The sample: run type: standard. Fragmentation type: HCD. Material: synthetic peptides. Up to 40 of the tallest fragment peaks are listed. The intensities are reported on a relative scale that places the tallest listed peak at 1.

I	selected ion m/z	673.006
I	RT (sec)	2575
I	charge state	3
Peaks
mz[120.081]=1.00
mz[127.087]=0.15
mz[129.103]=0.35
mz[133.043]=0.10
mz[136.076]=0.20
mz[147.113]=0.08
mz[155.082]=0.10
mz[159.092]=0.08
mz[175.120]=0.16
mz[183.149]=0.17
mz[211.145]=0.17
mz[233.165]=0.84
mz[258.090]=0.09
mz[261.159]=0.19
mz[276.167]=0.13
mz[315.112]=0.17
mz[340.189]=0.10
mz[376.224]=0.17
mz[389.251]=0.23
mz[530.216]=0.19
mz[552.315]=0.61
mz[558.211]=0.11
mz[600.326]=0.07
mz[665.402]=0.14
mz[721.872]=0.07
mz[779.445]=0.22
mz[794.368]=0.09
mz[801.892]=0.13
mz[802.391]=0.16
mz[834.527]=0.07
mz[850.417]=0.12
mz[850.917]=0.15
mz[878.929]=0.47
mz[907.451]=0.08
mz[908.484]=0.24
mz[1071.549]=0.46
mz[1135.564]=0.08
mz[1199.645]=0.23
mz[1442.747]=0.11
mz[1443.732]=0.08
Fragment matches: F immonium 120.081 | int GP-CO 127.087 | C(cam) immonium 133.043 | Y immonium 136.076 | int GP 155.082 | W immonium 159.092 | y1 175.120 | a2 233.165 | int PC[+57.0215] 258.090 | b2 261.159 | y2 276.167 | int GPC[+57.0215] 315.112 | y3 389.251 | y4 552.315 | y9++ 600.326 | y5 665.402 | y11++ 721.872 | y6 779.445 | y12++ 801.892 | y12++ isotope 802.391 | y13++ 850.417 | y13++ isotope 850.917 | y14++ 878.929 | y7 908.484 | y8 1071.549 | y9 1199.645 | y11 1442.747
Best match: FLGPC[+57.0215]GWKYENIYITR
Certainty: 0.99
Runners-up: -
Modified residues: carbamidomethylation on C5; Matched intensity: 79%; Measured neutral mass: 2015.996 Da